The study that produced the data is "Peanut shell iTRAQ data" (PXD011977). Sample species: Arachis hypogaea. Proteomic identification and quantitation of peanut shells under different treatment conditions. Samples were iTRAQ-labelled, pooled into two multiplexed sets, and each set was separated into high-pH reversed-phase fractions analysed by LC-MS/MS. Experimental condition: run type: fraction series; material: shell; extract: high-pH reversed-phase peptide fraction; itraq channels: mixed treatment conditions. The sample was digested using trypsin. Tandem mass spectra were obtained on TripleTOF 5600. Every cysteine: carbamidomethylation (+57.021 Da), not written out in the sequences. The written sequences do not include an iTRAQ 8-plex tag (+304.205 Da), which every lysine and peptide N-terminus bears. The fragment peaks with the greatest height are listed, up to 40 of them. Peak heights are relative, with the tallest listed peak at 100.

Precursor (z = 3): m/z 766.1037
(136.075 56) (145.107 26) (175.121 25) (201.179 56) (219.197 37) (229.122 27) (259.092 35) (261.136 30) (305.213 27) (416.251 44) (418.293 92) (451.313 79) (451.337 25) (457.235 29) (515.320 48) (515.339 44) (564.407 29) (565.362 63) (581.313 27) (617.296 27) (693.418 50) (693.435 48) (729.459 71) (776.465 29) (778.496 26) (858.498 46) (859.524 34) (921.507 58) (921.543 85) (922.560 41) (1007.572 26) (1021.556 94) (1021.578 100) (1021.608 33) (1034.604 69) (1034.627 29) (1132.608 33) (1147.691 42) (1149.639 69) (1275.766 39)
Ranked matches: {"LFQIDLLQYETIVAAVR": 0.99}
PTMs: only the fixed ones
Chemical formula: C100[13C]7H174N25[15N]O29
Share of listed intensity explained: 47%
Bonds covered: 11 of 16
Neutral mass: 2295.289 Da
Marked peaks: 136.075 = imm(Y), 175.121 = y(1), 305.213 = intact tag, 418.293 = b(1), 515.339 = y(5), 565.362 = b(2), 693.418 = b(3), 729.459 = y(7), 858.498 = y(8), 921.543 = b(5), 1021.578 = y(9), 1034.627 = b(6), 1132.608 = y(10)-NH3, 1147.691 = b(7), 1149.639 = y(10), 1275.766 = b(8)